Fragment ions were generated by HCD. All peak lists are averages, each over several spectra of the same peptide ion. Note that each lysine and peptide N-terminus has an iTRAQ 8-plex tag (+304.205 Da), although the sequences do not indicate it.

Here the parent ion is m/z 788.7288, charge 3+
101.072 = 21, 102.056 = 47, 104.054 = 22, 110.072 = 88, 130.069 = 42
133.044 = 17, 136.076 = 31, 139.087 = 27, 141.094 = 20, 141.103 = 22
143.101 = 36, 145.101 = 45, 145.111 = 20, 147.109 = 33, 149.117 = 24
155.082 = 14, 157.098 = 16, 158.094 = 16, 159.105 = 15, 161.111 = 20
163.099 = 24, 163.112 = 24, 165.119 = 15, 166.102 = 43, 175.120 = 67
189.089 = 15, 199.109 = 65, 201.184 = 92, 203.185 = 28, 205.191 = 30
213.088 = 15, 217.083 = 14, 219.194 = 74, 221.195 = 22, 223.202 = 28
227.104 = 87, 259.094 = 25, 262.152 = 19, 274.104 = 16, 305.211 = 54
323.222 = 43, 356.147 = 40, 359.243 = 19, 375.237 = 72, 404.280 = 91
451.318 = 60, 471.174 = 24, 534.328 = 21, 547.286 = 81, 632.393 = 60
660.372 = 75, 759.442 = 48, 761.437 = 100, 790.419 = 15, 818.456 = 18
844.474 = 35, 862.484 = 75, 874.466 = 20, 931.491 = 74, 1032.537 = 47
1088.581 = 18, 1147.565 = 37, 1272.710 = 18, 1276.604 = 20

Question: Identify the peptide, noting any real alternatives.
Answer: {"VEVETPEEN[+0.9840]TGDVIGDLSR": "99%"}

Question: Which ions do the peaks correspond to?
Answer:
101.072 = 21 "none", 102.056 = 47 "Imm-E", 104.054 = 22 "none", 110.072 = 88 "none", 130.069 = 42 "none"
133.044 = 17 "none", 136.076 = 31 "none", 139.087 = 27 "none", 141.094 = 20 "none", 141.103 = 22 "none"
143.101 = 36 "none", 145.101 = 45 "none", 145.111 = 20 "none", 147.109 = 33 "none", 149.117 = 24 "none"
155.082 = 14 "none", 157.098 = 16 "none", 158.094 = 16 "y1-NH3", 159.105 = 15 "none", 161.111 = 20 "none"
163.099 = 24 "none", 163.112 = 24 "none", 165.119 = 15 "none", 166.102 = 43 "none", 175.120 = 67 "y1"
189.089 = 15 "none", 199.109 = 65 "none", 201.184 = 92 "none", 203.185 = 28 "none", 205.191 = 30 "none"
213.088 = 15 "none", 217.083 = 14 "none", 219.194 = 74 "none", 221.195 = 22 "none", 223.202 = 28 "none"
227.104 = 87 "none", 259.094 = 25 "none", 262.152 = 19 "y2", 274.104 = 16 "internal-N[+0.9840]TG", 305.211 = 54 "cleaved tag"
323.222 = 43 "none", 356.147 = 40 "internal-PEE", 359.243 = 19 "none", 375.237 = 72 "y3", 404.280 = 91 "b1"
451.318 = 60 "none", 471.174 = 24 "internal-PEEN[+0.9840]", 534.328 = 21 "none", 547.286 = 81 "y5", 632.393 = 60 "b3"
660.372 = 75 "y6", 759.442 = 48 "y7", 761.437 = 100 "b4", 790.419 = 15 "none", 818.456 = 18 "none"
844.474 = 35 "b5-H2O", 862.484 = 75 "b5", 874.466 = 20 "y8", 931.491 = 74 "y9", 1032.537 = 47 "y10"
1088.581 = 18 "b7", 1147.565 = 37 "y11", 1272.710 = 18 "none", 1276.604 = 20 "y12"

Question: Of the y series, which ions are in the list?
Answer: y1, y2, y3, y5, y6, y7, y8, y9, y10, y11 and y12.

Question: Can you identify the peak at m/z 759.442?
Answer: At m/z 759.442 the ion is y7, which denotes the last 7 residues (VIGDLSR), charge 1+.